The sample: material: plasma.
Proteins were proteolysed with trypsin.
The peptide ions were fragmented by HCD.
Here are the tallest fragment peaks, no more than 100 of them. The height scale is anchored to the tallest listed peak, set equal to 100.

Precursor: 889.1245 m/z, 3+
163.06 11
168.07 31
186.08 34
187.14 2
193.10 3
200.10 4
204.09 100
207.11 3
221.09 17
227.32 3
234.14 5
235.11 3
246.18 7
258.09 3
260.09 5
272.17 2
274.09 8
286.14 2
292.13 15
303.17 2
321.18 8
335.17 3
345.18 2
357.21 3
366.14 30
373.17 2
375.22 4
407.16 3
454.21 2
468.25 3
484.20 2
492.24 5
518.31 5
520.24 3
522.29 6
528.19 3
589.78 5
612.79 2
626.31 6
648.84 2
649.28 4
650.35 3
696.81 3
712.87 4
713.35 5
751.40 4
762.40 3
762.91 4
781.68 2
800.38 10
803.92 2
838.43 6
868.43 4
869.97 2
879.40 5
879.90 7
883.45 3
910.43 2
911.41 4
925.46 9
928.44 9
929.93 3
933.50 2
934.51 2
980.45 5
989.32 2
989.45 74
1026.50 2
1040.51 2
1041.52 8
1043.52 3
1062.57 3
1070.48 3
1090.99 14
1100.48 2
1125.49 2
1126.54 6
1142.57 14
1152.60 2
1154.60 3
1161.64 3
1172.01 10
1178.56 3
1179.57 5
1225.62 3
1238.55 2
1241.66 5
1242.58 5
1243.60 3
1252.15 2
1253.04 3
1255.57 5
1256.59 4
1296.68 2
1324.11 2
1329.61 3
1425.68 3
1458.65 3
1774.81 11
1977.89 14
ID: YGAATFTRTGKAAQVTIQSSGTFSSK
Probability correct: 99%
Modifications: none | Chemical formula: C116H185N33O39 | Calculated mass: 2664.3507 Da | Mass error: +0.3 ppm | Explained intensity: 21% | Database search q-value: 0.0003 | Measured neutral mass: 2664.352 Da | Order not shown by the fragments: Y1-G2, A4-R8, T9-G10, G21-T22, S25-K26
Peak labels:
m/z 193.10: a2
m/z 200.10: internal GAA
m/z 221.09: b2
m/z 234.14: y2
m/z 292.13: b3
m/z 321.18: y3
m/z 468.25: y4
m/z 626.31: y6
m/z 648.84: b13++
m/z 712.87: b14++
m/z 713.35: y7
m/z 762.40: b15++
m/z 762.91: b15++ isotope
m/z 800.38: y8
m/z 803.92: b16-H2O++
m/z 868.43: b8
m/z 883.45: p-NH3+++
m/z 910.43: y9-H2O
m/z 911.41: y9-NH3
m/z 928.44: y9
m/z 933.50: b18++
m/z 1026.50: b10
m/z 1041.52: y10
m/z 1142.57: y11
m/z 1154.60: b11
m/z 1225.62: b12
m/z 1296.68: b13